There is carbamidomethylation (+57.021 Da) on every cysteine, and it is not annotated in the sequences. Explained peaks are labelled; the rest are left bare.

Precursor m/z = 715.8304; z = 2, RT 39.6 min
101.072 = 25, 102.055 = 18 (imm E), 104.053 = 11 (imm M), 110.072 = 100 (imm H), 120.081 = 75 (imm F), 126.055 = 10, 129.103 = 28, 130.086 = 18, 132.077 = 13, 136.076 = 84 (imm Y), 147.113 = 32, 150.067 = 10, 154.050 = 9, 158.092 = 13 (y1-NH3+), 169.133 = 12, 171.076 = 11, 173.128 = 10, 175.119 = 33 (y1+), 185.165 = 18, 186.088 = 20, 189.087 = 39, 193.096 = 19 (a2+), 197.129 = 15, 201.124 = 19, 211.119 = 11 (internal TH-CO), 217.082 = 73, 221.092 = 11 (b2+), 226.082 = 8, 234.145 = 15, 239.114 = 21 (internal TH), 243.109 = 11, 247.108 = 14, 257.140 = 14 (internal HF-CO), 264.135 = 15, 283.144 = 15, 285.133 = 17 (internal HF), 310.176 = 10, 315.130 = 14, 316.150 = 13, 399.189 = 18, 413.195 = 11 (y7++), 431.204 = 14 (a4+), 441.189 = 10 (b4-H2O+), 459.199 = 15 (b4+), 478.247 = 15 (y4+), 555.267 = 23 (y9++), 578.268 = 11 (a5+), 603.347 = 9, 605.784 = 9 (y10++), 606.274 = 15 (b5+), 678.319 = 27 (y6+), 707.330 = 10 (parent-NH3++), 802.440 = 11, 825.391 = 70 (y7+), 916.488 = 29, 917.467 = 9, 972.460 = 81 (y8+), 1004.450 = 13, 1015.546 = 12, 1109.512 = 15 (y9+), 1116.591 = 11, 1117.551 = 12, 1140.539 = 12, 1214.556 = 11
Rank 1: GYTHFFAETAMR
How sure: confident, 99%
Could also be: none
Explained intensity: 55%
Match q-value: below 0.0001
Neutral mass: 1429.646 Da

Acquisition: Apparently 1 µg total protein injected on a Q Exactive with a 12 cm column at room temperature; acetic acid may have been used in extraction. The protease here was trypsin. MS/MS fragmentation: HCD.